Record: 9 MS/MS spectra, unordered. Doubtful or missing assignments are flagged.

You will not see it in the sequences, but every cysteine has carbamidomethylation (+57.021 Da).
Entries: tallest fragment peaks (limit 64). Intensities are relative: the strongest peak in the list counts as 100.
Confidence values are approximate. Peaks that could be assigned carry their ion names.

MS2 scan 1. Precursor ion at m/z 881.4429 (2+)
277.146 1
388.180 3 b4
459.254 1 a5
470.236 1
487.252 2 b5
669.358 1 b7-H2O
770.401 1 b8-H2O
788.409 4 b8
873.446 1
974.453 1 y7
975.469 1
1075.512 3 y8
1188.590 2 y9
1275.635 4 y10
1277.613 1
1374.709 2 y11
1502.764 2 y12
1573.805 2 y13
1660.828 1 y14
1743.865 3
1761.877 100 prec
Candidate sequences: {"TSAQVSLTEGHK(hib)FDR": "medium"}
Neutral mass: 1760.871 Da

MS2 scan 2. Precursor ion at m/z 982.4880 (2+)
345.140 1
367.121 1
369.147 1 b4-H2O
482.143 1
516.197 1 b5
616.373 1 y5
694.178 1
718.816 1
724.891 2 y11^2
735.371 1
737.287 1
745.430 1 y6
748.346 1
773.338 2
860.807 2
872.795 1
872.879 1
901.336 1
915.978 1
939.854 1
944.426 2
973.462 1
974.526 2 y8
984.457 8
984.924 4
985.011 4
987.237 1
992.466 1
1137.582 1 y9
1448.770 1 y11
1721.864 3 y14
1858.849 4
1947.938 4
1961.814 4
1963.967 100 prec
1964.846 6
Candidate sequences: {"NQGSEPK(hib)YTQELTLNR": "low"}
Neutral mass: 1962.961 Da

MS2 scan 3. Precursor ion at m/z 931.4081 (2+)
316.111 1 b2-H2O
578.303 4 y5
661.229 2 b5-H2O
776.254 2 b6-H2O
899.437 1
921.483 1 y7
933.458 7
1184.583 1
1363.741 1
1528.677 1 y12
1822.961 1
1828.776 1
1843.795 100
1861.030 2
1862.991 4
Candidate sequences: {"WM(ox)SEEDFEK(hib)AFNAR": "low"}
Neutral mass: 1860.802 Da

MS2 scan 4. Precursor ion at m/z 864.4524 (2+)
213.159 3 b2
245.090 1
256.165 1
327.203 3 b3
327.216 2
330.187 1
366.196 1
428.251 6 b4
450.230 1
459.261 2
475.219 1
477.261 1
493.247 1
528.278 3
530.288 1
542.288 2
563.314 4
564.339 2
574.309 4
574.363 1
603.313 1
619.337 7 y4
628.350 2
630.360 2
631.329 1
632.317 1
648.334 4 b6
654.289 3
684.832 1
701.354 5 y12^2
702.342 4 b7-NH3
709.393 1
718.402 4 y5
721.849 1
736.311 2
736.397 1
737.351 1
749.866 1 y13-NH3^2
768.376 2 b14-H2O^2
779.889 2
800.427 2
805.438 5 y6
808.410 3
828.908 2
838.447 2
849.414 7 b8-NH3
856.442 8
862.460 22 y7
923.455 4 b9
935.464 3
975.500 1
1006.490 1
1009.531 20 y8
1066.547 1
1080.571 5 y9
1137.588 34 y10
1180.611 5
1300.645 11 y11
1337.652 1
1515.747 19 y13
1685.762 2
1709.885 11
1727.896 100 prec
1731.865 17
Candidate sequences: {"IVNTYGAFGSVTK(hib)ER": "fairly high"}
Elemental formula: C77H122N20O25
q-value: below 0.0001
Protein: Lipase maturation factor 1 (Lmf1, Q3U3R4)
Neutral mass: 1726.890 Da

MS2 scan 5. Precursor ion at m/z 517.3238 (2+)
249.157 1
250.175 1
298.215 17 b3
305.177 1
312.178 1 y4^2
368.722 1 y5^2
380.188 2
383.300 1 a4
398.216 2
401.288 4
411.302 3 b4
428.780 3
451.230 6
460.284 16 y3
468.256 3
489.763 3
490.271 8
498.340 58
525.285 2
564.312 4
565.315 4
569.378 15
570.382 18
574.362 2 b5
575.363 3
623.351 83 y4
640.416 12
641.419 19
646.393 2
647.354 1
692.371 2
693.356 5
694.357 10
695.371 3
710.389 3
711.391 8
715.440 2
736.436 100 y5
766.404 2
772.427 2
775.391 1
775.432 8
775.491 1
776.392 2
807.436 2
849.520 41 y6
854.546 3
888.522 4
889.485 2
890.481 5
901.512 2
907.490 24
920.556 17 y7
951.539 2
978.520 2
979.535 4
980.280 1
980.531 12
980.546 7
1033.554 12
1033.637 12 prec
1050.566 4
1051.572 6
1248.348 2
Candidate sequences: {"LAILYAK(hib)R": "fairly high"}
Elemental formula: C49H84N12O12
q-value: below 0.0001
Protein: Hsc70-interacting protein (St13, Q99L47)
Neutral mass: 1032.633 Da

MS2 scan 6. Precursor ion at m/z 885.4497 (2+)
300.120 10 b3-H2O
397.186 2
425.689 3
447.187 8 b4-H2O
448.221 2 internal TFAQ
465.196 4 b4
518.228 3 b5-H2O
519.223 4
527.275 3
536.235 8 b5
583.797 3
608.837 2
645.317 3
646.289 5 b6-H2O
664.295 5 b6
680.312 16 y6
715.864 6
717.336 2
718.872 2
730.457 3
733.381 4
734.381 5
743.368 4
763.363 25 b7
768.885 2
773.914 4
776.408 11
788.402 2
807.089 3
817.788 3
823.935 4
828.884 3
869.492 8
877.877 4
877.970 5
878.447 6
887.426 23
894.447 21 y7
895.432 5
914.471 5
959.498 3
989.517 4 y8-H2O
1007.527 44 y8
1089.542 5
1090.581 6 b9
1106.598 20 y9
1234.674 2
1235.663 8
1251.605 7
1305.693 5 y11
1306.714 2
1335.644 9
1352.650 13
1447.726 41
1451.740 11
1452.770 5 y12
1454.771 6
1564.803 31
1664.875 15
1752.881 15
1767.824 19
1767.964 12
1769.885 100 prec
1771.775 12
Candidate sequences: {"DTTFAQVLK(hib)DDTTTK": "fairly high"}
Elemental formula: C76H124N18O30
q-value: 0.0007
Protein: CCR4-NOT transcription complex subunit 9 (Cnot9, Q9JKY0)
Neutral mass: 1768.885 Da

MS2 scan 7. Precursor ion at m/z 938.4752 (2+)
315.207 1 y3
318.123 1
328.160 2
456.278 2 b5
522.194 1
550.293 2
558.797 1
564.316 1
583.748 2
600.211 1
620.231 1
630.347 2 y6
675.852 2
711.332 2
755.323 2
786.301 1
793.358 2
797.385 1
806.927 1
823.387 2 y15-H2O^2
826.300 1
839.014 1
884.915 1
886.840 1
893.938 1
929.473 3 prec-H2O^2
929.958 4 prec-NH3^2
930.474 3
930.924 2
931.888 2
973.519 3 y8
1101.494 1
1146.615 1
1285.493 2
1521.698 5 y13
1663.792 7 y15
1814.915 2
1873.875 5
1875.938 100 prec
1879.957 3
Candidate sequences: {"VIAATDCTAK(hib)EVTDPAK": "low"}
Neutral mass: 1874.936 Da

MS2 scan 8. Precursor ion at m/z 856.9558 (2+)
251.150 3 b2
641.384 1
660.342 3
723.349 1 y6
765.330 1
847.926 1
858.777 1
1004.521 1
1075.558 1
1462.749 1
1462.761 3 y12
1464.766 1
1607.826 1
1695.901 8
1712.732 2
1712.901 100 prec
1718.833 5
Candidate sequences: {"HLPESLK(hib)VYGTVFH": "low"}
Neutral mass: 1711.897 Da

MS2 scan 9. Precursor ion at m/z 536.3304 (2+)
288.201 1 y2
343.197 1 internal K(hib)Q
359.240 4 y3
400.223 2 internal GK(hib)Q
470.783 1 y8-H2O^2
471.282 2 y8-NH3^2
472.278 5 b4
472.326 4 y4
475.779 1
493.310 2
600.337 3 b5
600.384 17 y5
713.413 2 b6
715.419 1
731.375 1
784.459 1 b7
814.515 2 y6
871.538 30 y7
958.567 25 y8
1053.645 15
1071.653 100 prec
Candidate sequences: {"LSGK(hib)QLALR": "fairly high"}
Elemental formula: C47H86N14O14
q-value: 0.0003
Protein: Multidrug and toxin extrusion protein 1 (Slc47a1, Q8K0H1)
Neutral mass: 1070.646 Da

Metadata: Taxonomy: Mus musculus. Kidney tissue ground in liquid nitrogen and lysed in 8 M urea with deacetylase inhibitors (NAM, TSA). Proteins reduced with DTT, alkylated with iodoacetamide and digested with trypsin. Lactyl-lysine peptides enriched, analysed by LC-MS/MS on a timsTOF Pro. Proteins were cut into peptides with trypsin. Instrument = timsTOF Pro. These are deconvoluted peaks, so an ion of higher charge, the precursor included, can appear at its 1+ m/z.